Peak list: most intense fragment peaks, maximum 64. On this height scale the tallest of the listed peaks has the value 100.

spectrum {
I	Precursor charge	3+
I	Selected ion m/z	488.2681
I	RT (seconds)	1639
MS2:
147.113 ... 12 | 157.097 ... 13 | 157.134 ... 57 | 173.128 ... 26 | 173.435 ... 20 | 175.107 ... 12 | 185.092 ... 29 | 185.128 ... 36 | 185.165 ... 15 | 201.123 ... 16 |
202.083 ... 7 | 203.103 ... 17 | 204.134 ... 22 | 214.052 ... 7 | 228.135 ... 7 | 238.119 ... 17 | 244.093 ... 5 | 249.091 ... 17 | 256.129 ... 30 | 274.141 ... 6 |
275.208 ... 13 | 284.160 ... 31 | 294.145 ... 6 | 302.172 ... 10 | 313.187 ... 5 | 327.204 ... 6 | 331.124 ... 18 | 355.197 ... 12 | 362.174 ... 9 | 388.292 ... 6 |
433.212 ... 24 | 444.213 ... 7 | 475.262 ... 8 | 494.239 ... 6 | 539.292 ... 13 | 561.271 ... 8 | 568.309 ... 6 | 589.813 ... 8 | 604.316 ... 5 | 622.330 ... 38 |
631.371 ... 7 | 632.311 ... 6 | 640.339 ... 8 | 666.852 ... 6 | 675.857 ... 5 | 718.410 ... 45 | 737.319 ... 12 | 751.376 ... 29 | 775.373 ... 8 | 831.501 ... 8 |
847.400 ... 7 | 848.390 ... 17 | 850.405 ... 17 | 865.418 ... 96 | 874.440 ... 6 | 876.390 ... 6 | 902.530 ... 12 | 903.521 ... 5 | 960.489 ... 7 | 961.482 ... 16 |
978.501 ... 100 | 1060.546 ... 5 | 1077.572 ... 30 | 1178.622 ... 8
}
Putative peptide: TM(+15.99)LAQAISNELKK
Certainty: high
Calculated monoisotopic mass: 1461.7861 Da; Precursor mass error: -2.5 ppm; Share of listed intensity explained: 19%; Cleavages seen: 10 of 12; Source protein: ATPase (CD630_22490, Q185C3); Measured neutral mass: 1461.782 Da
Peaks accounted for:
- y(1), 147.113
- b(2)-CH4SO, 185.092
- b(2), 249.091
- y(2), 275.208
- b(3), 362.174
- y(3), 388.292
- b(4), 433.212
- b(5), 561.271
- b(6)-CH4SO, 568.309
- a(6), 604.316
- y(5), 631.371
- b(6), 632.311
- y(6), 718.410
- y(7), 831.501
- y(8), 902.530
Apparently also in the isolation window: IATTVLNEFRDGK [z=3] - b(2) 185.128, y(2) 204.134, y(4) 475.262, y(5) 622.330, y(6) 751.376, y(7) 865.418, y(8) 978.501, y(9) 1077.572, y(10) 1178.622

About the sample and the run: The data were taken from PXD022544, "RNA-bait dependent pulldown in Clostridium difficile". This one is from Clostridioides difficile 630. RNA-binding proteins of Clostridium difficile strain 630 were captured from cell lysate with biotinylated bait RNAs on streptavidin beads and identified by mass spectrometry. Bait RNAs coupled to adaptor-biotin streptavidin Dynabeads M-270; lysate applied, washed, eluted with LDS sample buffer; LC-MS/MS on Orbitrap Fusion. The digestion used trypsin. Run on Orbitrap Fusion, fragmented with HCD.